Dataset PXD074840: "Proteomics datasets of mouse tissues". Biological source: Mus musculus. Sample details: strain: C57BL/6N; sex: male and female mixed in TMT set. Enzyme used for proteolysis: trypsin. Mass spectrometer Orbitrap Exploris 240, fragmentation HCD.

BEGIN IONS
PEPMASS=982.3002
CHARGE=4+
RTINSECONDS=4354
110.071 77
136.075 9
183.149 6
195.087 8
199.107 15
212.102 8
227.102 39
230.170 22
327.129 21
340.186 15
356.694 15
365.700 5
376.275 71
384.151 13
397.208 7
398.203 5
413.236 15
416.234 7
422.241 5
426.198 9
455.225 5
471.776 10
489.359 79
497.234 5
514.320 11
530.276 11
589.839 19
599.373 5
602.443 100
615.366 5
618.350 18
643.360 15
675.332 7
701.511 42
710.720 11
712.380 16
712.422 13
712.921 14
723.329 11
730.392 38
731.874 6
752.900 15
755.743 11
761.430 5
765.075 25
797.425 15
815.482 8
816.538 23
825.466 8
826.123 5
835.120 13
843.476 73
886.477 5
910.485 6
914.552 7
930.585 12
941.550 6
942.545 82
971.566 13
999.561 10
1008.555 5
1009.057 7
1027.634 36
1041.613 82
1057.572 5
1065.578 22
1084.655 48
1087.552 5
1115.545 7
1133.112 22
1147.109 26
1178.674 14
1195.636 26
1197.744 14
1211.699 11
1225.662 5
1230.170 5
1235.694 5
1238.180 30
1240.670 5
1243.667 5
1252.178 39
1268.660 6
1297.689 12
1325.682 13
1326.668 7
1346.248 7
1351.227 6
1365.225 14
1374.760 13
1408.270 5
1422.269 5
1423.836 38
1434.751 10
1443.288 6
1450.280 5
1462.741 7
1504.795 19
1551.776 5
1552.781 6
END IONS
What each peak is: y1 +K(+229.16) (376.275) | y2 +L (489.359) | y3 +L (602.443) | y4 +V (701.511) | y5 +D (816.538) | y6 +N (930.585) | y7 +P (1027.634) | y7++ (514.320) | y8 +G (1084.655) | y9 +L (1197.744) | y9++ (599.373) | y11 +PE (1423.836) | y11++ (712.422) | y19++ (1211.699) | y22++ +PGD (1346.248) | y23++ +G (1374.760) | y24++ +H (1443.288) | b2 +(+229.16)-GE (416.234) | b3 +N (530.276) | b4 +L (643.360) | b5 +S (730.392) | b6 +L (843.476) | b7 +V (942.545) | b8 +V (1041.613) | b9 +H (1178.674) | b9++ (589.839) | b10 +G (1235.694) | b10++ (618.350) | b13 +PGD (1504.795) | b13++ (752.900) | b17++ (1008.555) | b18++ +N (1065.578) | b18+++ (710.720) | b19++ +Y (1147.109) | b19+++ (765.075) | b20++ +P (1195.636) | b20+++ (797.425) | b21++ +I (1252.178) | b21+++ (835.120) | b23++ +PE (1365.225) | b23+++ (910.485) | b25++ +LG (1450.280) | b5-H2O (712.380) | b6-H2O (825.466) | b21-NH3++ (1243.667) | a4 (615.366) | a6 (815.482) | a7 (914.552) | internal HG (195.087) | internal PE-CO (199.107) | internal PN (212.102) | internal PE (227.102) | internal PND (327.129) | internal IPE (340.186) | internal GPND (384.151) | internal PELG (397.208) | internal PNDV (426.198) | imm(H) (110.071) | imm(Y) (136.075) | tag ion (230.170) | y11++ isotope (712.921) | b17++ isotope (1009.057)
Proposed peptide: (+229.16)-GENLSLVVHGPGDIRLENYPIPELGPNDVLLK(+229.16), probability 0.99
Formula: C172[13C]8H291N43[15N]2O52; Error: -0.0 ppm; Backbone bonds with an ion: 24 of 31; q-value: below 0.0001; Source protein: Sorbitol dehydrogenase (Sord, Q64442); Taxon: Mus musculus; Neutral mass: 3925.172 Da; Order not shown by the fragments: G1-E2, P11-D13, I14-E17, P22-E23